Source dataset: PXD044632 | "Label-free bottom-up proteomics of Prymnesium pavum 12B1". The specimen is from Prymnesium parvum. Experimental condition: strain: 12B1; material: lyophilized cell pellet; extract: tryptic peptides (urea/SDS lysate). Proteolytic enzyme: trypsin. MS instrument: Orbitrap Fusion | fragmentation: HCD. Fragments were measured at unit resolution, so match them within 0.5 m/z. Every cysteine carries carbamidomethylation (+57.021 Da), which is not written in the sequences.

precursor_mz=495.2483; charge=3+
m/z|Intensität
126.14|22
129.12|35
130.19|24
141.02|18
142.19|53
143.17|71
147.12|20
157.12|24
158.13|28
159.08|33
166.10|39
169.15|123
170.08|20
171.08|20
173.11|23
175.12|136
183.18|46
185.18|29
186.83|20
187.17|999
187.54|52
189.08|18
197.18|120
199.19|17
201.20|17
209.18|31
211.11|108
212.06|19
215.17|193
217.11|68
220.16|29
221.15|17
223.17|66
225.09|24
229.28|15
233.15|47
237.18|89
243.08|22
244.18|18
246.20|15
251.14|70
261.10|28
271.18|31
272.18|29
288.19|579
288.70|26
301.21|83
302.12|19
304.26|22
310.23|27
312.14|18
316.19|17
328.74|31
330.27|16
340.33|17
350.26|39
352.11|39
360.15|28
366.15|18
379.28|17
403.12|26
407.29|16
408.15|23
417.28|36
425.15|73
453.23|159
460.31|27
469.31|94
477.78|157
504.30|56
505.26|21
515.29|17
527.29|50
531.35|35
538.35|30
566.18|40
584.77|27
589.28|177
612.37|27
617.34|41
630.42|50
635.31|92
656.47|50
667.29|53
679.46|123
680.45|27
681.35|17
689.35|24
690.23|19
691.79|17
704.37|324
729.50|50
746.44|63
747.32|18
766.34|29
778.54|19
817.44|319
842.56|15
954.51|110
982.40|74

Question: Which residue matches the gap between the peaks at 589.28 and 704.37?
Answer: For a gap of 115.09, the match is aspartate (D), with residue mass 115.03.

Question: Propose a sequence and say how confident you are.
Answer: TLTDVHIDGEDLR (99%)

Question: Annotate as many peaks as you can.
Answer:
157.12,y1-H2O
158.13,y1-NH3
175.12,y1
187.17,a2
197.18,b2-H2O
215.17,b2
271.18,y2-NH3
288.19,y2
477.78,y8++
527.29,y9++
584.77,y10++
589.28,y5
635.31,y11++
667.29,b6
704.37,y6
817.44,y7
954.51,y8